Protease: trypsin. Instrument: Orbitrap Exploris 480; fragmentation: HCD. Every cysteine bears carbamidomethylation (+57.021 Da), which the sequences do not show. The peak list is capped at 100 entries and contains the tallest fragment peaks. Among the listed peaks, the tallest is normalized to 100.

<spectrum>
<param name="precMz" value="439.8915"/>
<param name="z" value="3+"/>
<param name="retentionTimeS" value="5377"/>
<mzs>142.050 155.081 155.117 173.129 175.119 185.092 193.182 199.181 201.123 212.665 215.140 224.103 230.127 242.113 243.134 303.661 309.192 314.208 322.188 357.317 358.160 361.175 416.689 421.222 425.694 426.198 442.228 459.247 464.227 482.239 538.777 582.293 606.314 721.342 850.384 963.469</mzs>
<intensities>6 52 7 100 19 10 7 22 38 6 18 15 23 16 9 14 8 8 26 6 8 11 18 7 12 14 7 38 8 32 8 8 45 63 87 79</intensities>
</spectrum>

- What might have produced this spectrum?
  1) GPSLLEDFHFR: high, 99%

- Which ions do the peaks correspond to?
  155.081 b2, 173.129 SL-CO internal, 175.119 y1, 185.092 PS internal, 201.123 SL internal, 215.140 LE-CO internal, 224.103 b3-H2O, 230.127 y3++, 242.113 b3, 243.134 LE internal, 303.661 y4++, 314.208 SLL internal, 322.188 y2, 358.160 LED internal, 361.175 y5++, 416.689 y6-H2O++, 425.694 y6++, 459.247 y3, 482.239 y7++, 538.777 y8++, 582.293 y9++, 606.314 y4, 721.342 y5, 850.384 y6, 963.469 y7

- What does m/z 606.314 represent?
  At m/z 606.314 the ion is y4, which denotes the last 4 residues (FHFR), charge 1+.

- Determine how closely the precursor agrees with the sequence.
  The expected m/z is 439.8911, making the error +1.0 ppm.